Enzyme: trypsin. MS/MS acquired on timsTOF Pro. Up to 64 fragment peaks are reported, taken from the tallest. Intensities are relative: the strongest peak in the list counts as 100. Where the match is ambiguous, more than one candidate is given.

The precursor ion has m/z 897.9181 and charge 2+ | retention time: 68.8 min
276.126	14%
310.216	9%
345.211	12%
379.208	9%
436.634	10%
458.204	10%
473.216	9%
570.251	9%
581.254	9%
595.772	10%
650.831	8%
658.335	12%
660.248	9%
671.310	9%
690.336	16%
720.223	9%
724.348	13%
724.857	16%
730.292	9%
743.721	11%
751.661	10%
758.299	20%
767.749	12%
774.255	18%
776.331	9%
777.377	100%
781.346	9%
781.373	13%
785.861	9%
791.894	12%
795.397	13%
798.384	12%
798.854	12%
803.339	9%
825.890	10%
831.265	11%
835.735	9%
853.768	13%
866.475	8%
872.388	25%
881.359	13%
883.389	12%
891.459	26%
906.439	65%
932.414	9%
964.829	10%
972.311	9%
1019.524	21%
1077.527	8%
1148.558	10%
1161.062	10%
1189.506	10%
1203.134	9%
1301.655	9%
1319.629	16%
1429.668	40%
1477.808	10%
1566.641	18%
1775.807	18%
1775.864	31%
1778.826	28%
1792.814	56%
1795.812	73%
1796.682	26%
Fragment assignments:
ion	m/z
y3	345.21
y8	906.44
y9	1019.52
y10	1148.56
y12	1319.63
y13++	724.35
y13-H2O	1429.67
b4-H2O	458.20
Sequence: EAFQGNEIGMIMEPTK
Confidence in the match: 90%
Formula: C77H123N19O26S2 | Precursor mass error: -6.2 ppm | Matched intensity: 17% | Cleavages seen: 6 of 15 | Precursor neutral mass: 1793.822 Da | Residues whose order the peaks leave open: E1-F3, G5-N6, G9-E13, P14-K16